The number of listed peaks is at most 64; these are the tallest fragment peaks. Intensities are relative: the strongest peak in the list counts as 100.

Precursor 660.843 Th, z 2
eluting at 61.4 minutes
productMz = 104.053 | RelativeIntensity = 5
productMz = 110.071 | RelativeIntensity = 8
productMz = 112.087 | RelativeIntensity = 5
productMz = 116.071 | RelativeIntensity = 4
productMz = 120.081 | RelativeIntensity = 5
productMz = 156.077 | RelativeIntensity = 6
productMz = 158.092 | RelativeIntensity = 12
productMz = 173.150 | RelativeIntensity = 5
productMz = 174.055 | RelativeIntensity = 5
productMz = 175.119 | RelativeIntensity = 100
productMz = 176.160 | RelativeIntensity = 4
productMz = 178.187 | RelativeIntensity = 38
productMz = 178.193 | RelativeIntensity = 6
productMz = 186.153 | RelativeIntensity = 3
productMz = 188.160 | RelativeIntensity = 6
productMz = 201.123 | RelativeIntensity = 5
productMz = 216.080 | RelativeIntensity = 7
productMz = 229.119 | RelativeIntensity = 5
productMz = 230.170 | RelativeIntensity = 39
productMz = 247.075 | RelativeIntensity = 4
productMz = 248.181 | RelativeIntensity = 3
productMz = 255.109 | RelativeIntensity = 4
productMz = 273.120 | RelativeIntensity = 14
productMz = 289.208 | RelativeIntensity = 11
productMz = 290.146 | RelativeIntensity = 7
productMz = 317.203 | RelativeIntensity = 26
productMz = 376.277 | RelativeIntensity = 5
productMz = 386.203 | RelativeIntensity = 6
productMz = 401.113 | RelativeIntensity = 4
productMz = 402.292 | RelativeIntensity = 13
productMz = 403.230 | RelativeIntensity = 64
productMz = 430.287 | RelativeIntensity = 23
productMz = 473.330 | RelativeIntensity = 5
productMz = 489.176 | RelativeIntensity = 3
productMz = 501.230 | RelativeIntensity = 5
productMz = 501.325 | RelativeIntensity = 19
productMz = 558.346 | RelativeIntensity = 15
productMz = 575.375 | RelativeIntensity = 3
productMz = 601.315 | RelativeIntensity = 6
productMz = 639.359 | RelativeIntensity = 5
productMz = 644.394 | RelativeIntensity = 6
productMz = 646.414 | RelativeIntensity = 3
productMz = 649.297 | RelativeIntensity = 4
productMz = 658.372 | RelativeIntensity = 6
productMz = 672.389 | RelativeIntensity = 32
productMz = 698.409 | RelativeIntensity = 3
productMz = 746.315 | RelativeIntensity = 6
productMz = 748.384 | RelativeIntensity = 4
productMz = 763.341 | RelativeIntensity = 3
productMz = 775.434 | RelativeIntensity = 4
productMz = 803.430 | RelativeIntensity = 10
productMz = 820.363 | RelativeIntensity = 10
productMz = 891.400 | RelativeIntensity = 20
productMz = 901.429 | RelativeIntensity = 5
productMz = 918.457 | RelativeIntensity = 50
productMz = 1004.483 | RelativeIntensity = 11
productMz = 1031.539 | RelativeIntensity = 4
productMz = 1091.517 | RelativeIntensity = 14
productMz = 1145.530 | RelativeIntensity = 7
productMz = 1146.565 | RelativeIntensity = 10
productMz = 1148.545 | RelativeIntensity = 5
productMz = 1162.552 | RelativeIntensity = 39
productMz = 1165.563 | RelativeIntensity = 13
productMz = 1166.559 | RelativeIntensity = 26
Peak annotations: 104.053 imm(M); 112.087 imm(R-NH3); 158.092 y1-NH3; 175.119 y1; 201.123 internal DL-CO; 229.119 internal DL; 230.170 intact tag; 247.075 internal MD; 273.120 y2-NH3; 289.208 a1; 290.146 y2; 317.203 b1; 386.203 y3-NH3; 402.292 a2; 403.230 y3; 430.287 b2; 473.330 a3; 501.230 y4-NH3; 501.325 b3; 558.346 b4; 644.394 a5; 649.297 y5; 672.389 b5; 746.315 y6-NH3; 763.341 y6; 775.434 a6; 803.430 b6; 820.363 y7; 891.400 y8; 901.429 b7-NH3; 918.457 b7; 1004.483 y9; 1031.539 b8; 1146.565 b9
Candidates: {"(+229.16)-SIAGNMDLDR": 0.99}
Mods: a TMT 6/10/11-plex tag on the N-terminus | Monoisotopic mass: 1319.6706 Da | Backbone bonds with an ion: 9 of 9 | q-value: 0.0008 | Peptide ends: one end was not made by the enzyme | Order taken from the database: none

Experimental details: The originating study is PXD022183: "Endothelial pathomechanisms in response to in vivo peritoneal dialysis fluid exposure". Sampled organism(s): Homo sapiens. Digestion of the proteins employed trypsin. Fragmentation was carried out by HCD, with Q Exactive as the instrument.